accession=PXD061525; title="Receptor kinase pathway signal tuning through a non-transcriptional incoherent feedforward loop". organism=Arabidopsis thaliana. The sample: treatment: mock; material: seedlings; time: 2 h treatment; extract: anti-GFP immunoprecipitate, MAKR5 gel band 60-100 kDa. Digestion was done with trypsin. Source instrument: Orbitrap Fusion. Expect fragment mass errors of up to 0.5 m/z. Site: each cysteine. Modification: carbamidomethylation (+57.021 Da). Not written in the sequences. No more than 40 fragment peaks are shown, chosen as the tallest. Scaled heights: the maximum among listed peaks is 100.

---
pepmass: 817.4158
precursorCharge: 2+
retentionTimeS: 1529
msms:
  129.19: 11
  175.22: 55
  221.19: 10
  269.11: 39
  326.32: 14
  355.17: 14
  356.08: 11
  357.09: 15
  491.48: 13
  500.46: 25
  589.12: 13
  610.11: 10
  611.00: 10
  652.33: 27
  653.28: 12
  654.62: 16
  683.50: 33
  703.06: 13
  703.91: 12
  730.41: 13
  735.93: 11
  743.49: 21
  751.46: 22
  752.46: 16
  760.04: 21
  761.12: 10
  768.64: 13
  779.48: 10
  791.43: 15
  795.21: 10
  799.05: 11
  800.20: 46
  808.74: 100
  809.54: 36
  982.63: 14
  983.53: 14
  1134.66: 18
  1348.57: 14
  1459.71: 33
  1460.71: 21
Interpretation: MHGGGPDVVAGRPLDR
Confidence: 90%
Calculated mass: 1632.8155 Da; Mass error: +1.0 ppm; Matched intensity: 55%; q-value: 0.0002; Order not shown by the fragments: M1-H2, G4-D7, V9-R12, P13-D15
Marked peaks:
ion	m/z
y1	175.22
y4	500.46
y9	982.63
y14^2	683.50
b2	269.11
b3	326.32
b7	652.33
b8	751.46
b12	1134.66
b15	1459.71
b15^2	730.41
y11-18^2	589.12
a4	355.17
p-18^2	808.74
b7+i	653.28
b15+i	1460.71